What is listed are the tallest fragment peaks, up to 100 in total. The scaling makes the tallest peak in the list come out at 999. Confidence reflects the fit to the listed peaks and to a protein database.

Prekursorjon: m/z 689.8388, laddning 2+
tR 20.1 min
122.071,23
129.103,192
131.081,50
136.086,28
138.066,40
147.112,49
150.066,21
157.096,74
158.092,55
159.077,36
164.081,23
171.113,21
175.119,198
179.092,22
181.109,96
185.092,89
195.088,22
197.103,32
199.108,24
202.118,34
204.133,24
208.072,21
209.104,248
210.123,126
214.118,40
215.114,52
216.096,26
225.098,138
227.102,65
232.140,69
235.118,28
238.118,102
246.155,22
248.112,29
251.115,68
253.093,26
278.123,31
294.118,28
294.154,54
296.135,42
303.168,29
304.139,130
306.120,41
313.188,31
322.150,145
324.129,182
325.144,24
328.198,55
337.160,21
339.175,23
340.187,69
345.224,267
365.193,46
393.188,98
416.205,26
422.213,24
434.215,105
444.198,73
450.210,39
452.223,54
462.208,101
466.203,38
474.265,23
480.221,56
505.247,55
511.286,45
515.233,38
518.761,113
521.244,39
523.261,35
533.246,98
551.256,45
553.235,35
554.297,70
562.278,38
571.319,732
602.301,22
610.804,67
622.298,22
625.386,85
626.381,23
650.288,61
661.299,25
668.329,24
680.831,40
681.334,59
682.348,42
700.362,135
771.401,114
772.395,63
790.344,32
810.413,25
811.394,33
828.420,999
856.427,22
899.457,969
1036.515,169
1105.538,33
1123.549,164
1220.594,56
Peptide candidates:
* GTPSHAGAEPELGR: 99%
Monoisotopic mass: 1377.6637 Da; Precursor error: -0.5 ppm; Matched intensity: 76%; Organism: Proteus mirabilis; Observed mass: 1377.663 Da; Order not fixed by the main ion series: G1-T2
Fragment annotation:
131.08	a2
157.10	int. PS-CO
158.09	y1-NH3
159.08	b2
171.11	int. LG
175.12	y1
181.11	int. HA-CO
185.09	int. PS
197.10	int. SH-CO
199.11	int. TP
209.10	int. HA
215.11	y2-NH3
225.10	int. SH
227.10	int. EP
232.14	y2
238.12	b3-H2O
278.12	int. SHA-H2O
296.14	int. SHA
304.14	int. PSH-H2O
322.15	int. PSH
328.20	y3-NH3
337.16	int. HAGA
340.19	int. PEL
345.22	y3
393.19	int. PSHA
450.21	int. PSHAG
452.22	a5
462.21	b5-H2O
474.27	y4
480.22	b5
518.76	y10²⁺
521.24	int. PSHAGA
523.26	a6
533.25	b6-H2O
551.26	b6
554.30	y5-NH3
562.28	y11²⁺
571.32	y5
610.80	y12²⁺
661.30	b8-H2O
680.83	precursor-H2O²⁺
681.33	precursor-H2O²⁺ M+1
682.35	y6-H2O
700.36	y6
771.40	y7
790.34	b9-H2O
810.41	y8-H2O
811.39	y8-NH3
828.42	y8
899.46	y9
1036.52	y10
1105.54	y11-H2O
1123.55	y11
1220.59	y12

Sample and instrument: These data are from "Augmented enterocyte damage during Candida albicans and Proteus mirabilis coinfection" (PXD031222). The study's record names Candida albicans and Proteus mirabilis HI4320. Experimental condition: strain: HI4320; medium: KBM cell culture medium; treatment: none (unconditioned medium); time: 5 h. The enzyme used for digestion was trypsin. Acquisition instrument: Q Exactive HF.